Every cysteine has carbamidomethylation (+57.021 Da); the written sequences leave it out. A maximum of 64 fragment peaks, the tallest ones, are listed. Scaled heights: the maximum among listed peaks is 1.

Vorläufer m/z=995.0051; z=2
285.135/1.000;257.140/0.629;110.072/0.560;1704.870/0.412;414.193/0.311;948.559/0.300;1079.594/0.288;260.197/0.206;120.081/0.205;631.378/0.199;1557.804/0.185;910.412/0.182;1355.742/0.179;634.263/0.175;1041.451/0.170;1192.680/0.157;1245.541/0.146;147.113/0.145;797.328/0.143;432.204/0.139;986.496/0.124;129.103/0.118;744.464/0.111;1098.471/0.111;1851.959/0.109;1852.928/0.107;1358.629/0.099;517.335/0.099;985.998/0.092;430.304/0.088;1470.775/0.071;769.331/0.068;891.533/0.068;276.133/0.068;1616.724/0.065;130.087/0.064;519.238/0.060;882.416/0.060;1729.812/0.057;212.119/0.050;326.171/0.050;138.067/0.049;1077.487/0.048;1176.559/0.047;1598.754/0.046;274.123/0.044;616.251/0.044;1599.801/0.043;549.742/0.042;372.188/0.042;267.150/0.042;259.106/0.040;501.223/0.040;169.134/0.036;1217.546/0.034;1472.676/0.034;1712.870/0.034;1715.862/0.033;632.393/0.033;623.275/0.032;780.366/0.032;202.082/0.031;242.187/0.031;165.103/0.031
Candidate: HFFSDYLMGFINSGILK
ID confidence: 99%
Modifications: none; Chemical formula: C95H137N21O24S; Calculated monoisotopic mass: 1987.9866 Da; Mass error: +4.5 ppm; Intensity explained: 89%; Source protein: Lymphocyte antigen 6H (LY6H, O94772); Organism: Homo sapiens; Order taken from the database: H1-F2
Peak annotations:
| m/z | ion |
|---|---|
| 147.113 | y1 +K |
| 260.197 | y2 +L |
| 430.304 | y4 +GI |
| 517.335 | y5 +S |
| 631.378 | y6 +N |
| 744.464 | y7 +I |
| 891.533 | y8 +F |
| 948.559 | y9 +G |
| 1079.594 | y10 +M |
| 1192.680 | y11 +L |
| 1355.742 | y12 +Y |
| 1470.775 | y13 +D |
| 1557.804 | y14 +S |
| 1704.870 | y15 +F |
| 285.135 | b2 +HF |
| 432.204 | b3 +F |
| 519.238 | b4 +S |
| 634.263 | b5 +D |
| 797.328 | b6 +Y |
| 910.412 | b7 +L |
| 1041.451 | b8 +M |
| 1098.471 | b9 +G |
| 549.742 | b9++ |
| 1245.541 | b10 +F |
| 623.275 | b10++ |
| 1358.629 | b11 +I |
| 1472.676 | b12 +N |
| 1616.724 | b14 +SG |
| 1729.812 | b15 +I |
| 129.103 | y1-H2O |
| 130.087 | y1-NH3 |
| 242.187 | y2-H2O |
| 414.193 | b3-H2O |
| 501.223 | b4-H2O |
| 616.251 | b5-H2O |
| 257.140 | a2 |
| 769.331 | a6 |
| 882.416 | a7 |
| 1217.546 | a10 |
| 985.998 | precursor-H2O++ |
| 986.496 | precursor-NH3++ |
| 202.082 | NS internal |
| 259.106 | NSG internal |
| 372.188 | INSG internal |
| 110.072 | imm H |
| 120.081 | imm F |

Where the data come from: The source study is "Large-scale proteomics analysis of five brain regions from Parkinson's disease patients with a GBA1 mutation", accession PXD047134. The specimen is from Homo sapiens. Conditions of this sample: material: brain tissue; clinical group: idiopathic Parkinson's disease. Digestion enzyme: trypsin. Data were collected with HCD fragmentation on Q Exactive HF.